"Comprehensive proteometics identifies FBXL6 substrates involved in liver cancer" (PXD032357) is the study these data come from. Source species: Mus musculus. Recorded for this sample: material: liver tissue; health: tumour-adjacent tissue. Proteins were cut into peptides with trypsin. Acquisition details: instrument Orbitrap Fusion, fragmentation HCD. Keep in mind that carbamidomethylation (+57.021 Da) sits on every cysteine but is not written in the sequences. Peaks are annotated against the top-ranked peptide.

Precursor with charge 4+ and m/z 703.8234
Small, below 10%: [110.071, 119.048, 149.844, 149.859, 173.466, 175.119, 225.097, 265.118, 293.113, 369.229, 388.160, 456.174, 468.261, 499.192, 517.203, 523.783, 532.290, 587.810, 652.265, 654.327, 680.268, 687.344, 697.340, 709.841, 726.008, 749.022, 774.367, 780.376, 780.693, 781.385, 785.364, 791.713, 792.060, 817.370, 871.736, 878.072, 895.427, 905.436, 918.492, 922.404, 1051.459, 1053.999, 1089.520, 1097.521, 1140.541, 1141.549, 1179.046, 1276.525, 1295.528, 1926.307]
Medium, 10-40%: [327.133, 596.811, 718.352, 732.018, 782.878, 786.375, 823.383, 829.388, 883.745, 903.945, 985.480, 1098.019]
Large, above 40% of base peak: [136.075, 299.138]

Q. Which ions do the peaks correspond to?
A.
136.075  Imm-Y
299.138  a2
985.480  y15 2+
829.388  y19 3+
883.745  y20 3+
903.945  y14 2+
596.811  y10 2+
786.375  y18 3+
732.018  y17 3+
1098.019  y17 2+ M+1
782.878  y13 2+
718.352  y12 2+
327.133  b2
654.327  y11 2+
1097.521  y17 2+
265.118  int YE-CO
468.261  y8 2+
1053.999  y16 2+
369.229  y3
532.290  y9 2+
293.113  int YE
225.097  int SH
110.071  Imm-H
774.367  y13-NH3 2+
587.810  y10-H2O 2+
388.160  int YSH
918.492  y8-NH3
1179.046  y18 2+
895.427  y14-NH3 2+
456.174  b3
523.783  y9-NH3 2+
517.203  int EYSH
175.119  y1
709.841  y12-NH3 2+

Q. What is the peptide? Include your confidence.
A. YYEYSHYK(gg)EQDEQGPQQRPPR
Match probability: 99%

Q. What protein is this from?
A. Protein unc-93 homolog B1 (Unc93b1, Q8VCW4), residues 190 to 210.

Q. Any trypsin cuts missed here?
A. Missed cleavages: none.